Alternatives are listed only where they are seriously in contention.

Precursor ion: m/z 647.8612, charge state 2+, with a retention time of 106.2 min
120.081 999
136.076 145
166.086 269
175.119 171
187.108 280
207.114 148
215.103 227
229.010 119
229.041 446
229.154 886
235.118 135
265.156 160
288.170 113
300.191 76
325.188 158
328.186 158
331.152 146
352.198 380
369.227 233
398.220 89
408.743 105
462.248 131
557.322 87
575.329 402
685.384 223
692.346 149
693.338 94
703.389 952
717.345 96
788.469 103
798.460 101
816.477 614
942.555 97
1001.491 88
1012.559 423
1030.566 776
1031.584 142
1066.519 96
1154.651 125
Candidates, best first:
1. HPNILQLVDVF	99%
Formula: C61H95N15O16 | Precursor error: -0.2 ppm | Matched intensity: 67% | Cleavages seen: 7 of 10 | Peptide ends: one end was not made by the enzyme | Order taken from the database: H1-P2, N3-I4, V8-D9
Annotation: 166.09 y1 | 265.16 y2 | 235.12 b2 | 462.25 b4 | 575.33 b5 | 288.17 b5(2+) | 703.39 b6 | 352.20 b6(2+) | 816.48 b7 | 408.74 b7(2+) | 1030.57 b9 | 331.15 b3-18 | 557.32 b5-18 | 685.38 b6-18 | 798.46 b7-18 | 1012.56 b9-18 | 187.11 int VD-28 | 215.10 int VD | 325.19 int PNI | 328.19 int LVD | 120.08 F immonium

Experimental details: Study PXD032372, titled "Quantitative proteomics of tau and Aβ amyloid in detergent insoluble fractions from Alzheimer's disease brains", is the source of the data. The sample originates from Homo sapiens. Proteolytic enzyme: trypsin. Fragment spectra were generated by HCD and measured on Orbitrap Eclipse.